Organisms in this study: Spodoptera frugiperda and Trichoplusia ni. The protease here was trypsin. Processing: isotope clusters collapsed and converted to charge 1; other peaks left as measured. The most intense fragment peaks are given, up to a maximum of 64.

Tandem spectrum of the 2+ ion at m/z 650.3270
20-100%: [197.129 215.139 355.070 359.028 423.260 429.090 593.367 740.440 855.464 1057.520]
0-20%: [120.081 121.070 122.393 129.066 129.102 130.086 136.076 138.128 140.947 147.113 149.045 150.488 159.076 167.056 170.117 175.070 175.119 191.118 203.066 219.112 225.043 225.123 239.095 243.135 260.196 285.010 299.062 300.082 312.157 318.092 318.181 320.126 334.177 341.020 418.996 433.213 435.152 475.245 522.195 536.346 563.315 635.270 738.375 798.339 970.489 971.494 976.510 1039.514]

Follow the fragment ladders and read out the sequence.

Neutral precursor mass: 1298.639 Da, from m/z 650.3270 at charge 2+.

The y ladder begins at 19.018 (water plus a proton) and is read from the C-terminus:
y1 147.113: +128.095 = K
y2 260.196: +113.083 = L/I
y3 423.260: +163.064 = Y
y4 536.346: +113.086 = L/I
y5 593.367: +57.021 = G
y6 740.440: +147.073 = F
y7 855.464: +115.024 = D
y8 970.489: +115.025 = D
y9 1057.520: +87.031 = S
From: last y ion; to: whole peptide (MH+); difference: 242.13 = possibly E + L/I, or K + N (order not shown)

Reading, N- to C-terminus: [gap 242.13]SDDFGLYLK (unresolved stretches are given as masses). I and L are not distinguished.

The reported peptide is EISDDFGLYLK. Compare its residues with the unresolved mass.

242.13: EI, 242.127 by calculation
The peptide's calculated mass is 1298.639 Da.

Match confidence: 99%
Peak annotations:
y1 147.113
y2 260.196
y3 423.260
y4 536.346
y5 593.367
y6 740.440
y7 855.464
y8 970.489
y9 1057.520
b2 243.135
y1-18 129.102
y1-17 130.086
y9-18 1039.514
b2-18 225.123
b3-18 312.157
a2 215.139
int. SD-28 175.070
int. SD 203.066
int. SDD-18 300.082
int. SDD 318.092
int. FGL 318.181
int. DFG 320.126
int. GLY 334.177
int. DDFG 435.152
Imm-F 120.081
Imm-Y 136.076